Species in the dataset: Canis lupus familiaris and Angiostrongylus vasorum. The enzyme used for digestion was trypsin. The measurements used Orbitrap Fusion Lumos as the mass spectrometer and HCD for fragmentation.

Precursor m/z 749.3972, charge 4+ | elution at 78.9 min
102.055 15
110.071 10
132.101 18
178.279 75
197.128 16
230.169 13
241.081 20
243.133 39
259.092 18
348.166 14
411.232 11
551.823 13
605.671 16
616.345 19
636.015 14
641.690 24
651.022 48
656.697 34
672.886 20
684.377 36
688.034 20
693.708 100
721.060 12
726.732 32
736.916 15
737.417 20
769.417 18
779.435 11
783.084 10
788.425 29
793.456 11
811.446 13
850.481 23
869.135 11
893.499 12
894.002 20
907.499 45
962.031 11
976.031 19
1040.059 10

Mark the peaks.
132.101	y(1) +L
551.823	b(6)^2
616.345	b(7)^2 +E
411.232	b(7)^3
672.886	b(8)^2 +L
736.916	b(9)^2 +Q
793.456	b(10)^2 +L
850.481	b(11)^2 +N
907.499	b(12)^2 +N
976.031	b(13)^2 +H
651.022	b(13)^3
1040.059	b(14)^2 +Q
693.708	b(14)^3
726.732	b(15)^3 +V
769.417	b(16)^3 +Q
788.425	b(17)^3 +G
869.135	b(19)^3 +LE
243.133	y(2)-H2O
241.081	internal EE-H2O
259.092	internal EE
102.055	Imm-E
110.071	Imm-H
230.169	whole tag
737.417	b(9)^2 isotope

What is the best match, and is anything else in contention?
(+229.16)-SGFK(+229.16)SHELQLNNHQVQGLEEEL
Conf.: 99%
Other possibilities: none

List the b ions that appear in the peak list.
b6, b7, b8, b9, b10, b11, b12, b13, b14, b15, b16, b17 and b19.

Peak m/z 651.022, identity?
It is b(13)^3 at m/z 651.022: the first 13 residues (SGFKSHELQLNNH), charge 3+.

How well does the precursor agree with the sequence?
m/z calculated: 749.3976. Resulting error: -0.5 ppm.